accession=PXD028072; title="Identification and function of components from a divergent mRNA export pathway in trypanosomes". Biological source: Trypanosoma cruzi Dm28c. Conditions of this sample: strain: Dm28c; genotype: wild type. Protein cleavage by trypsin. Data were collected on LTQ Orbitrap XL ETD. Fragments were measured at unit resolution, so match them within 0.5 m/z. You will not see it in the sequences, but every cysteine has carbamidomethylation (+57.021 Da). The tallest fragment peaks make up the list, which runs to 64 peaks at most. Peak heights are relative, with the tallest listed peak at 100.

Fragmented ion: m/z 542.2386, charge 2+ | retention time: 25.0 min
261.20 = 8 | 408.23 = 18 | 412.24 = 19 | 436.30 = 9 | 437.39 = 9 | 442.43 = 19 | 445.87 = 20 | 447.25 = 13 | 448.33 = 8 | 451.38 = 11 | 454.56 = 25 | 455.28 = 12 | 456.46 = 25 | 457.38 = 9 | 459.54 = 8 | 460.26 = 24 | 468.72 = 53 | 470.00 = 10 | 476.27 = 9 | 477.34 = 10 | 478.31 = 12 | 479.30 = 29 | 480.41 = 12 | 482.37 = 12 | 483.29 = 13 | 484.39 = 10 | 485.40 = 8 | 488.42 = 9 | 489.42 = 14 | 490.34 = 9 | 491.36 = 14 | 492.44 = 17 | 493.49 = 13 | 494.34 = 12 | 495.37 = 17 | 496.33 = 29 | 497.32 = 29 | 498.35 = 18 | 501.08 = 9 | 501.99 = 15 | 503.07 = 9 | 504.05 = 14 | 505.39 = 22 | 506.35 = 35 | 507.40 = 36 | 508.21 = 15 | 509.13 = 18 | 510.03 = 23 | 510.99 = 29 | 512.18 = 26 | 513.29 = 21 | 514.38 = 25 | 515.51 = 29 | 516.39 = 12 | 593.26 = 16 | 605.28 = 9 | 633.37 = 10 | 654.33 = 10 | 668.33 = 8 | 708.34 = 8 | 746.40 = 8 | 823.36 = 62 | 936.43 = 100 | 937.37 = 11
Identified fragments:
261.20: y2
491.36: y4
605.28: y5
408.23: b4
479.30: b5
593.26: b6
708.34: b7
823.36: b8
936.43: b9
468.72: b9++
480.41: b5 M+1
937.37: b9 M+1
Likeliest peptide: HAAQANDDLE
Assignment confidence: 99%
Elemental formula: C43H66N14O19
Monoisotopic mass: 1082.4629 Da
Precursor mass error: -0.2 ppm
Explained intensity: 29%
Bonds covered: 6 of 9
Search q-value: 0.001
Observed mass: 1082.463 Da
Order not shown by the fragments: H1-Q4